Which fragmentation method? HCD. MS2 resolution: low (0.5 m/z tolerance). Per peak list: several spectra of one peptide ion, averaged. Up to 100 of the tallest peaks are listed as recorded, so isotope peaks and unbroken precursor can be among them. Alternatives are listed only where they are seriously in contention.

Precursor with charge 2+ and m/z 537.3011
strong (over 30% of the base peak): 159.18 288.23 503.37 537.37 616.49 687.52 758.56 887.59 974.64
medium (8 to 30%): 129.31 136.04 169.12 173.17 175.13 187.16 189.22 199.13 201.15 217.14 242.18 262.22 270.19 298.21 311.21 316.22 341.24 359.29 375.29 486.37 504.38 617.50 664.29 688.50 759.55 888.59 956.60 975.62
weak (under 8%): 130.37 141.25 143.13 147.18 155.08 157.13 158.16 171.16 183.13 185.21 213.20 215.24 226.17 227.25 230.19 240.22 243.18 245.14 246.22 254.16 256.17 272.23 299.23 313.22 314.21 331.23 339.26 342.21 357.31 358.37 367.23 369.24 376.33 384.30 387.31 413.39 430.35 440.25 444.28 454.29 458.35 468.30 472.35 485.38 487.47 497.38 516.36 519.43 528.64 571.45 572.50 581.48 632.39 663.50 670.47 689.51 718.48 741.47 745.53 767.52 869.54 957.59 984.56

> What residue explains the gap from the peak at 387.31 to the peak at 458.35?
The distance between the peaks is 71.04, which fits the residue mass of alanine (A), 71.04.

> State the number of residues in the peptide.
The peptide is 10 residues long.

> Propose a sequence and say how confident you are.
* VSEAAIQISR (prob. 0.99)

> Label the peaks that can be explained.
175.13 y(1), 262.22 y(2), 375.29 y(3), 503.37 y(4), 616.49 y(5), 687.52 y(6), 758.56 y(7), 887.59 y(8), 974.64 y(9), 187.16 b(2), 316.22 b(3), 387.31 b(4), 458.35 b(5), 571.45 b(6), 357.31 y(3)-H2O, 485.38 y(4)-H2O, 486.37 y(4)-NH3, 670.47 y(6)-NH3, 741.47 y(7)-NH3, 869.54 y(8)-H2O, 956.60 y(9)-H2O, 169.12 b(2)-H2O, 298.21 b(3)-H2O, 369.24 b(4)-H2O, 440.25 b(5)-H2O, 159.18 a(2), 288.23 a(3), 359.29 a(4), 430.35 a(5), 376.33 y(3) M+1, 487.47 y(4)-NH3 M+1, 504.38 y(4) M+1, 617.50 y(5) M+1, 688.50 y(6) M+1, 759.55 y(7) M+1, 888.59 y(8) M+1, 975.62 y(9) M+1

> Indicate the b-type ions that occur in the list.
b2, b3, b4, b5 and b6.

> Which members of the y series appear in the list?
y1, y2, y3, y4, y5, y6, y7, y8 and y9.